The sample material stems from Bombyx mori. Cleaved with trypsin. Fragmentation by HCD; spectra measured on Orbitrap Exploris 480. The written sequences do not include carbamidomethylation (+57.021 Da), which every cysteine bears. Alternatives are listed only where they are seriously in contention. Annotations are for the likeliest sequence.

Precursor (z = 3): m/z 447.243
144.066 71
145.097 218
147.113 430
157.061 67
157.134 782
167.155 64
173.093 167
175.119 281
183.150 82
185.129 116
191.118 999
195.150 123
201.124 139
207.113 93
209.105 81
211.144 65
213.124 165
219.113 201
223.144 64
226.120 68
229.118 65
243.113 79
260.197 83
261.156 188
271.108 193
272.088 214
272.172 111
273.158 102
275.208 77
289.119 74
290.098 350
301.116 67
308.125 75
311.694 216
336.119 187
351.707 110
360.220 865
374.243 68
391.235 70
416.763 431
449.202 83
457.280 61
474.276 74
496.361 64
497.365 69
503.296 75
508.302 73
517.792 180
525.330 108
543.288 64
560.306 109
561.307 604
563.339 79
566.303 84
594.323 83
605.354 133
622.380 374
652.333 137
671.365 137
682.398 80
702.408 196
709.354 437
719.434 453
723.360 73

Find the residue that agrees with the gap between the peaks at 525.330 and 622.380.
The step is 97.050; proline (P) has residue mass 97.053 and matches it.

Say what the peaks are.
175.12	y1
272.17	y2
525.33	y4
622.38	y5
311.69	y5²⁺
719.43	y6
360.22	y6²⁺
416.76	y7²⁺
474.28	y8²⁺
517.79	y9²⁺
561.31	y10²⁺
219.11	b2
508.30	y4-NH3
605.35	y5-NH3
702.41	y6-NH3
351.71	y6-NH3²⁺
191.12	a2
183.15	int(LP-CO)
201.12	int(DL-CO)
211.14	int(LP)
229.12	int(DL)
272.09	int(SSD-H2O)
290.10	int(SSD)

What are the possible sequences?
AFSSDLPPPRPR
Probability correct: 99%
Next best: none found